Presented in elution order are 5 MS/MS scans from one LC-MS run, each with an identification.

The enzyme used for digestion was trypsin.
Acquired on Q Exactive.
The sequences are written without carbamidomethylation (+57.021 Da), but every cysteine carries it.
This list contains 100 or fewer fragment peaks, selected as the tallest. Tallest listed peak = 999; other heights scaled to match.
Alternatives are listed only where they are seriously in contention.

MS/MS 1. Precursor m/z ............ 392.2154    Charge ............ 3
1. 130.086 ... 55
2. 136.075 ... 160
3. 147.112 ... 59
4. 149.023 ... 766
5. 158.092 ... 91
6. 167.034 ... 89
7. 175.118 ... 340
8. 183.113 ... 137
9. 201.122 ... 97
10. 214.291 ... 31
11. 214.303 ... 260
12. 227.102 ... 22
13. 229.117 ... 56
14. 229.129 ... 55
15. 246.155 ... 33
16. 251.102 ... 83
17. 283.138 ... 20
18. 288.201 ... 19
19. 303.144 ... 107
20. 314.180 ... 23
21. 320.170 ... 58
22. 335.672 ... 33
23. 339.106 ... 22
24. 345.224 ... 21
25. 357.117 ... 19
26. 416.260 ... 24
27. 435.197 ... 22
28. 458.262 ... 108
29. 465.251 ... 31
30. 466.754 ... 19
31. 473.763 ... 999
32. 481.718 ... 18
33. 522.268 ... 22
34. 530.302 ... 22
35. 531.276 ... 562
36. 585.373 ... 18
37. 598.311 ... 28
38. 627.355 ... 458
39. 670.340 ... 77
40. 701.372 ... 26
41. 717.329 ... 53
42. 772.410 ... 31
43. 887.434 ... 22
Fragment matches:
- 136.075: Imm-Y
- 158.092: y1-NH3
- 175.118: y1
- 201.122: a2
- 229.117: b2
- 229.129: y2-NH3
- 246.155: y2
- 283.138: int. PNA
- 314.180: y6²⁺
- 320.170: int. YR
- 345.224: y3
- 416.260: y4
- 435.197: int. DYR
- 473.763: y8²⁺
- 522.268: y9-H2O²⁺
- 530.302: y5
- 531.276: y9²⁺
- 627.355: y6
Assignment: LDYRPNAVAR
Assignment confidence: almost certain, 99%
Bonds covered: 8 of 9 | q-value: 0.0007

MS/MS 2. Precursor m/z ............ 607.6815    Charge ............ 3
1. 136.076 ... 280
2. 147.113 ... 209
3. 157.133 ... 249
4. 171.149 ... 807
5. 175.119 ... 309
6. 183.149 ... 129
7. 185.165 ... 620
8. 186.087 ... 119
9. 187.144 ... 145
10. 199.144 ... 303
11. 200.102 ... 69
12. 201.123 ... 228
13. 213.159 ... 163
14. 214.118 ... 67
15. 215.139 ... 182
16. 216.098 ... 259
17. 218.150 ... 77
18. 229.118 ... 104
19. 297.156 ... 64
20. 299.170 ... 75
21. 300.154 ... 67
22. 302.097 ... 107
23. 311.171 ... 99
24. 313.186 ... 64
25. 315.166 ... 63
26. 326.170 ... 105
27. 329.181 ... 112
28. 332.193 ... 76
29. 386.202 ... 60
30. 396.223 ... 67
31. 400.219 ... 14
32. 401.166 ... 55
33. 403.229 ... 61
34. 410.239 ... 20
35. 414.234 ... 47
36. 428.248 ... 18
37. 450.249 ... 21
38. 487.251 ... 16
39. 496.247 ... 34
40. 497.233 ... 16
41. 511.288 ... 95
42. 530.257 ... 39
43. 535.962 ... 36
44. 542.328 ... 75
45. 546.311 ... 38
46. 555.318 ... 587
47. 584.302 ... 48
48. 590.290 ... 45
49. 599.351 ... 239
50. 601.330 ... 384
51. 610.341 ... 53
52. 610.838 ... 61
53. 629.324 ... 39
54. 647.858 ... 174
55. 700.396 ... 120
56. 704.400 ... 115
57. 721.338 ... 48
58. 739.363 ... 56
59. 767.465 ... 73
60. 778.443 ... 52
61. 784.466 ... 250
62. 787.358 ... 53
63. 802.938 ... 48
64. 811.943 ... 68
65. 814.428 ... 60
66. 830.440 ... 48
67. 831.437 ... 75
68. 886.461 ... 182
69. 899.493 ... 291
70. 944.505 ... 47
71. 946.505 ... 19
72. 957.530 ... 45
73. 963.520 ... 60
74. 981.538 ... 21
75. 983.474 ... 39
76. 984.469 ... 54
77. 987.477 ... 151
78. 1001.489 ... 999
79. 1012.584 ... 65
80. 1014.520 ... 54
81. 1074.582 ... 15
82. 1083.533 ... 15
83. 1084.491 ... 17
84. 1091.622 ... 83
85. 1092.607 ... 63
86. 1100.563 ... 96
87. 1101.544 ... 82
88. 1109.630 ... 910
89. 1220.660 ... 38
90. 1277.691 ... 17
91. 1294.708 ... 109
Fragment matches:
- 147.113: y1
- 171.149: a2
- 186.087: int. GQ
- 187.144: int. TL-CO
- 199.144: b2
- 201.123: y2-NH3
- 214.118: int. VN
- 215.139: int. TL
- 216.098: int. NT
- 218.150: y2
- 229.118: int. ID
- 299.170: int. LGQ
- 311.171: int. NTL-H2O
- 313.186: b3
- 315.166: y3-NH3
- 326.170: int. PID
- 329.181: int. NTL
- 332.193: y3
- 386.202: int. NTLG
- 396.223: b4-H2O
- 400.219: int. TLGQ
- 414.234: b4
- 428.248: y4-NH3
- 450.249: y9²⁺
- 511.288: int. PIDGK
- 542.328: y5
- 546.311: y11-H2O²⁺
- 555.318: y11²⁺
- 599.351: y6
- 610.341: y12-H2O²⁺
- 610.838: y12-NH3²⁺
- 647.858: y13²⁺
- 704.400: y14²⁺
- 784.466: y8
- 802.938: y16-H2O²⁺
- 811.943: y16²⁺
- 899.493: y9
- 1012.584: y10
- 1091.622: y11-H2O
- 1092.607: y11-NH3
- 1109.630: y11
- 1220.660: y12-NH3
- 1277.691: y13-NH3
- 1294.708: y13
Assignment: VVNTLGQPIDGKGPINAK
Assignment confidence: almost certain, 99%
Bonds covered: 13 of 17 | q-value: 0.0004

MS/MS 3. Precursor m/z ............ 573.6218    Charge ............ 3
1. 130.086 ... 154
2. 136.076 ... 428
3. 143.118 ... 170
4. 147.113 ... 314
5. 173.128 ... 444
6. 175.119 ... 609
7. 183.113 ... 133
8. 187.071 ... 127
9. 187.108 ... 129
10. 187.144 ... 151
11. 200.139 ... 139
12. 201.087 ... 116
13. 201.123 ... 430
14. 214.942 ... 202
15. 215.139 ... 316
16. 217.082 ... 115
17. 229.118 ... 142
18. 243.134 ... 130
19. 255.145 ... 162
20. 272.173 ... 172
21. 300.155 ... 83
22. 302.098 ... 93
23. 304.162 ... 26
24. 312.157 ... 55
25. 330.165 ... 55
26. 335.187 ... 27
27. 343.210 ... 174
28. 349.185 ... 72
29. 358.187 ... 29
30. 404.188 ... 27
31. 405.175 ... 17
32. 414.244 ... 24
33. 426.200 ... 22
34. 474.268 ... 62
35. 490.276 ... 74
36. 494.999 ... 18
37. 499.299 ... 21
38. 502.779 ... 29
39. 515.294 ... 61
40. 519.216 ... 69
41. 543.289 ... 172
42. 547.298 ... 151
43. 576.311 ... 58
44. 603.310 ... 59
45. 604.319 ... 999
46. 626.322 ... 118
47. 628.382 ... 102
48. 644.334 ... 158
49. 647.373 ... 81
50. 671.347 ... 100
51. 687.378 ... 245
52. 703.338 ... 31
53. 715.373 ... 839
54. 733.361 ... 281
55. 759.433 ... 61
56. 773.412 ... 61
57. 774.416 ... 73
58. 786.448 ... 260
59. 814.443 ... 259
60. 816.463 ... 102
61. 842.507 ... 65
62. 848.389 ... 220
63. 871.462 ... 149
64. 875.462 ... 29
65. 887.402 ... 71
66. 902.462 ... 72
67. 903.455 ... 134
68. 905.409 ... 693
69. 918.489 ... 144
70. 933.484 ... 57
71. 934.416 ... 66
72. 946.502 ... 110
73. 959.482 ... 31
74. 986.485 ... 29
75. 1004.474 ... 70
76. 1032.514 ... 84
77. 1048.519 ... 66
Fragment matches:
- 175.119: y1
- 187.071: int. EG
- 215.139: int. LE-CO
- 243.134: int. LE
- 255.145: y2-NH3
- 272.173: y2
- 300.155: int. GLE
- 302.098: int. GDE
- 343.210: y3
- 349.185: b7-H2O²⁺
- 358.187: b7²⁺
- 414.244: b4
- 490.276: y4
- 515.294: a5
- 543.289: b5
- 547.298: y5
- 604.319: y6
- 626.322: b6-H2O
- 644.334: b6
- 687.378: a7
- 715.373: b7
- 733.361: y7
- 786.448: a8
- 814.443: b8
- 848.389: y8
- 871.462: b9
- 887.402: y9-H2O
- 905.409: y9
- 986.485: b10
- 1004.474: y10
Assignment: SRGLETAVGDEGGFAPR
Assignment confidence: almost certain, 99%
Bonds covered: 13 of 16 | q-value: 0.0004

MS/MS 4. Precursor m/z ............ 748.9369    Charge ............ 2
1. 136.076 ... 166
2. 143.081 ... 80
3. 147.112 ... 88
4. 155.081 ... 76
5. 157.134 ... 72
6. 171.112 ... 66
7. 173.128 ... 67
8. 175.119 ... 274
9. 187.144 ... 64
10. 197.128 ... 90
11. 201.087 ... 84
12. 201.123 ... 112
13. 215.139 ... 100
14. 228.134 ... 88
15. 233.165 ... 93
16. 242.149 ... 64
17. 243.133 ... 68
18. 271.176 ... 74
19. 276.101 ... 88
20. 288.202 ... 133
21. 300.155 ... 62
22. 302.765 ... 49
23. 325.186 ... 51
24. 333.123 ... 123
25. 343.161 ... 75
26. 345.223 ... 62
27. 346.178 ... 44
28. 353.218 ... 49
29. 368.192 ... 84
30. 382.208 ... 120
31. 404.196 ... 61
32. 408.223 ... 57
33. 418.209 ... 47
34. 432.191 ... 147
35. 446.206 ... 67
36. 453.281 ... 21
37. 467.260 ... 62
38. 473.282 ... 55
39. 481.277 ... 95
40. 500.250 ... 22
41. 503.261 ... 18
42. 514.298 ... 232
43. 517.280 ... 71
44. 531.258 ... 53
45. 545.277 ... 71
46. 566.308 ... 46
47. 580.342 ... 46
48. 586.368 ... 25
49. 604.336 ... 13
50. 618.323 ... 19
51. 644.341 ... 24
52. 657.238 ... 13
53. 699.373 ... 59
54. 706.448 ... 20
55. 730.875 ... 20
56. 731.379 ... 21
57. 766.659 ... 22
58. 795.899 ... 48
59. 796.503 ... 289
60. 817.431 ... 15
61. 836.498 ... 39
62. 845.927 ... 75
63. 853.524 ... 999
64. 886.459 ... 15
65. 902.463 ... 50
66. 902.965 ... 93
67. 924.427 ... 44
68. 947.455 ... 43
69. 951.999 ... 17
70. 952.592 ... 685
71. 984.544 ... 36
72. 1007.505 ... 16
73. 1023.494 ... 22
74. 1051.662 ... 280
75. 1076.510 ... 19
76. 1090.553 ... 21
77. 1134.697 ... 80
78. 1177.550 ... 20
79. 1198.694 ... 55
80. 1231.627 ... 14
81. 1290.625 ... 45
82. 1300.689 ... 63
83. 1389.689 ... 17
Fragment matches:
- 155.081: int. GP
- 171.112: b2
- 175.119: y1
- 228.134: b3
- 242.149: int. LQ
- 271.176: y2-NH3
- 276.101: int. GAM(+15.99)
- 288.202: y2
- 333.123: int. GGAM(+15.99)
- 345.223: y3
- 346.178: int. M(+15.99)VV
- 353.218: int. VVGP
- 382.208: b5-CH4SO
- 418.209: a5
- 446.206: b5
- 473.282: y4
- 481.277: b6-CH4SO
- 517.280: a6
- 545.277: b6
- 580.342: b7-CH4SO
- 586.368: y5
- 644.341: b7
- 796.503: y7
- 836.498: y8-NH3
- 853.524: y8
- 952.592: y9
- 1051.662: y10
- 1134.697: y11-CH4SO
- 1198.694: y11
Assignment: IGGAM(+15.99)VVGPLLQGLR
Assignment confidence: almost certain, 99%
Bonds covered: 12 of 14 | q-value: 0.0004

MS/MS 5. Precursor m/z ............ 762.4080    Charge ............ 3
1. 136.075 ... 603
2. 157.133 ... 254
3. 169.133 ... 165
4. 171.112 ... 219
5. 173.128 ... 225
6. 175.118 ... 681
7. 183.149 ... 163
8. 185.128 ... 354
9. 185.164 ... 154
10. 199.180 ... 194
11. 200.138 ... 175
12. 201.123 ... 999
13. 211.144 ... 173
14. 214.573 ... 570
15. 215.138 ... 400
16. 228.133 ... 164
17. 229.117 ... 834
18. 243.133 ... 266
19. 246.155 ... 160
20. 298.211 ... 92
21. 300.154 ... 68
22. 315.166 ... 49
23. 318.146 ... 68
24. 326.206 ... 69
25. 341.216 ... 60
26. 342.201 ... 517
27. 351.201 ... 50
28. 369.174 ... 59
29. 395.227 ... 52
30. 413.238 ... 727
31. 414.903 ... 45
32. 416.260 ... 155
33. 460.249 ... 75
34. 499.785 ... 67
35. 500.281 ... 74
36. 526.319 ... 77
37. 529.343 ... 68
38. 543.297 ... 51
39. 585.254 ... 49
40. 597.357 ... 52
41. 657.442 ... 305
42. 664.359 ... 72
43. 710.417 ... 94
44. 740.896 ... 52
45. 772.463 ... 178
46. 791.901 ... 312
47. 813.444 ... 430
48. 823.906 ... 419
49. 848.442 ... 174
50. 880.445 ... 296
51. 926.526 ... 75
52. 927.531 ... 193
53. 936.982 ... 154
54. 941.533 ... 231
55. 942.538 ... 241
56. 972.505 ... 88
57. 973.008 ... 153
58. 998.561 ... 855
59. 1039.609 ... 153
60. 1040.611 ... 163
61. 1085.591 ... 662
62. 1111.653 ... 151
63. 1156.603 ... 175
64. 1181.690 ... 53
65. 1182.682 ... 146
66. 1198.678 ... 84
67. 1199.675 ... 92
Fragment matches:
- 157.133: int. IA-CO
- 171.112: int. LG
- 175.118: y1
- 185.128: int. IA
- 201.123: a2
- 215.138: int. EL-CO
- 229.117: b2
- 243.133: int. EL
- 246.155: y2
- 298.211: int. IIA
- 318.146: int. LGM(+15.99)
- 342.201: b3
- 395.227: b4-H2O
- 413.238: b4
- 416.260: y4
- 499.785: y9²⁺
- 526.319: b5
- 529.343: y5
- 543.297: y10²⁺
- 657.442: y6
- 664.359: y12²⁺
- 772.463: y7
- 791.901: y15-CH4SO²⁺
- 823.906: y15²⁺
- 848.442: y16-CH4SO²⁺
- 880.445: y16²⁺
- 936.982: y17²⁺
- 972.505: y18²⁺
- 973.008: y18²⁺ 13C
- 998.561: y9
- 1085.591: y10
- 1198.678: y11
- 1199.675: y11 13C
Assignment: DIIALLGM(+15.99)DELSPEDKLAVAR
Assignment confidence: almost certain, 99%
Bonds covered: 15 of 20 | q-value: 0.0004